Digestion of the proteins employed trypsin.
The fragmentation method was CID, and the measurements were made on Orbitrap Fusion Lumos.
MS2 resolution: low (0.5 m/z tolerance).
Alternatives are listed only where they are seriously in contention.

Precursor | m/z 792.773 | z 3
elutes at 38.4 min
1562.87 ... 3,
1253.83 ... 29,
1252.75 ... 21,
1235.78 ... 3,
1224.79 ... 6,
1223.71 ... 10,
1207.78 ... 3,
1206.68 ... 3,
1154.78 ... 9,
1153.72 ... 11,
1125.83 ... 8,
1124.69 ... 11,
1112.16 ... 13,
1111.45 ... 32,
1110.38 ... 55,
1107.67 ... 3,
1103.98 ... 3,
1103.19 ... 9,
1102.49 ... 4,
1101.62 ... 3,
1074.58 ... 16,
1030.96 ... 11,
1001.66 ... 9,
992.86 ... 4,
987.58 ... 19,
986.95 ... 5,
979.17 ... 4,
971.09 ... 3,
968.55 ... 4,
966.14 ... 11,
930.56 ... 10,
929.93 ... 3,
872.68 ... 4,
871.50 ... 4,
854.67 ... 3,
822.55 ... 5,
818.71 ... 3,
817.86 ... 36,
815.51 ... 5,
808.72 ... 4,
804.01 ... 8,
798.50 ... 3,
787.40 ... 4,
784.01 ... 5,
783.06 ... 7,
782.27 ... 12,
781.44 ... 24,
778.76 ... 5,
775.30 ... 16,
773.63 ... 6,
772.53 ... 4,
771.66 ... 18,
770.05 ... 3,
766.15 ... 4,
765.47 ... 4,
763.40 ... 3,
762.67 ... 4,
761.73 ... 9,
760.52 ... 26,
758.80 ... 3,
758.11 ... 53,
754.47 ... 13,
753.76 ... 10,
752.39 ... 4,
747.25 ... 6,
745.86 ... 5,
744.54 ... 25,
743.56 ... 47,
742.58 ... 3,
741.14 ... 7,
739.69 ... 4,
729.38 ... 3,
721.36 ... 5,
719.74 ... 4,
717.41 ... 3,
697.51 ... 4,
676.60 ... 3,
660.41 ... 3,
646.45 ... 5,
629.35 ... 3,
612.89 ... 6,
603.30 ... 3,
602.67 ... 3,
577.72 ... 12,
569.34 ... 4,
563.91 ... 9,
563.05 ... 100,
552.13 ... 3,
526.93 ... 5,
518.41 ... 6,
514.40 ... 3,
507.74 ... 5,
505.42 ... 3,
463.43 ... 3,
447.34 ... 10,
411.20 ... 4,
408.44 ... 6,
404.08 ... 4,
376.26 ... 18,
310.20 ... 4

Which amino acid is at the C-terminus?
K = lysine.

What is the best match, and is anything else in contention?
(tmt)-SSPSARPPDVPGQQPQAAK(tmt) (prob. 99%)

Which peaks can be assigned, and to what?
y1 or a2 376.26; y2 447.34; y3 518.41; b9++ 563.05; y9++ 577.72; y4 646.45; y5 743.56; y5 13C 744.54; b13++ 753.76; y13++ 781.44; b6-NH3 798.50; b6 815.51; b14++ 817.86; y6 871.50; y18++ 1030.96; b9 1124.69; b9 13C 1125.83; y9 1153.72; y9 13C 1154.78; b10-NH3 1206.68; b10 1223.71; b10 13C 1224.79; y10-NH3 1235.78; y10 1252.75

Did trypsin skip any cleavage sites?
Zero.

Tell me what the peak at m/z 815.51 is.
m/z 815.51 is due to b6, that is, the first 6 residues (SSPSAR), charge 1+.

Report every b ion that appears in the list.
b6, b9, b10, b13 and b14.

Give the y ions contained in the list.
y2, y3, y4, y5, y6, y9, y10, y13 and y18.